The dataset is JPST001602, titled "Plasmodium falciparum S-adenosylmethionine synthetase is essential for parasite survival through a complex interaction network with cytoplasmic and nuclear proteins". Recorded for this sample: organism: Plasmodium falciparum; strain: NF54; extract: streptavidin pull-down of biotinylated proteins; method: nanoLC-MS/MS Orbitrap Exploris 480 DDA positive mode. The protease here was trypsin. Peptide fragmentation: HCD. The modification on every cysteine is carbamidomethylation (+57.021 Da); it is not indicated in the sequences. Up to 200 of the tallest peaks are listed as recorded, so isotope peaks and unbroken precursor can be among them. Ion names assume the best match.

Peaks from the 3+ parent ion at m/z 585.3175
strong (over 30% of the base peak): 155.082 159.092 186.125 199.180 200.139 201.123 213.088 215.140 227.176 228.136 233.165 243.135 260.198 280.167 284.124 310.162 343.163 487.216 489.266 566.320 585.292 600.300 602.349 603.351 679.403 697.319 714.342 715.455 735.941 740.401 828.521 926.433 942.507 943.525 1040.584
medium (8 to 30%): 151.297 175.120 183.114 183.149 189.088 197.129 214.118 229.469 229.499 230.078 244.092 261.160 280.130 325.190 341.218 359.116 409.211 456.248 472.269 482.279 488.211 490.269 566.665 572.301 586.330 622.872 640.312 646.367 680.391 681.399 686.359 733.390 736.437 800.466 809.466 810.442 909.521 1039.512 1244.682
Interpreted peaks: y5 602.35, b6 714.34, b8 926.43, y2 260.20, y4 489.27, y7 828.52, y5 isotope 603.35, b5 600.30, int(IND) 343.16, b4 487.22, b6-NH3 697.32, y9 1040.58, y4 isotope 490.27, int(IIND) 456.25, b9 1039.51, a5 572.30, int(IIN) 341.22, y8^2 472.27, int(INP) 325.19
Leading candidate: KDDQINPDIIINDIK (secure)
Calculated mass: 1752.9258 Da
Mass error: +2.8 ppm
Backbone bonds with an ion: 9 of 14